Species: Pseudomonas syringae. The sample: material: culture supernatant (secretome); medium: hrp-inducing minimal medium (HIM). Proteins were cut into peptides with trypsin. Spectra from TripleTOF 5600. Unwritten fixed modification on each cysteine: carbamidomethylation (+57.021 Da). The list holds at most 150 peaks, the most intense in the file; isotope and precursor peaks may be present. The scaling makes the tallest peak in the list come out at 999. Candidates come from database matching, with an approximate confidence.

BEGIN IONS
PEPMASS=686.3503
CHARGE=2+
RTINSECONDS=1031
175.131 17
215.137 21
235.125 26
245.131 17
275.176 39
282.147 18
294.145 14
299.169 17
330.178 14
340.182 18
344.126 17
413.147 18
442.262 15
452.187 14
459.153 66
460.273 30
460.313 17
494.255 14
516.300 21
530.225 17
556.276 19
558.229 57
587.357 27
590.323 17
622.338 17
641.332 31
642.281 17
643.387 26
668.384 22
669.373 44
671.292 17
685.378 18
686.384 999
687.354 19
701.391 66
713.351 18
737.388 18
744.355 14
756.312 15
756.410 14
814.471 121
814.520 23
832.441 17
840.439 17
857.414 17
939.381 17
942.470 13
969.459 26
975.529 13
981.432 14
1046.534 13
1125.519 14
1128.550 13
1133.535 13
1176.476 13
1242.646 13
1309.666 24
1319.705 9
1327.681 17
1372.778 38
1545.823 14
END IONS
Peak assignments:
275.176,y3 +AGK
587.357,y6 +AIQ
701.391,y7 +N
814.471,y8 +L
344.126,b3 +(-17.03)-QTM
459.153,b4 +D
558.229,b5 +V
671.292,b6 +L
969.459,b9 +NAI
1242.646,y12-H2O
530.225,a5
299.169,int(LNA)
Putative peptide: (-17.03)-QTMDVLNAIQAGK
Chance of being right: 0.99
Mods: cyclisation to pyroglutamate on the N-terminus
Molecular formula: C58H98N16O20S
Calculated monoisotopic mass: 1370.6864 Da
Precursor mass error: -0.3 ppm
Protein: Hrp pili protein HrpA (hrpA, A0AAW4E0V3)
Residues: 81-93
Taxon: Pseudomonas syringae
Order taken from the database: Q1-M3, A8-I9, A11-K13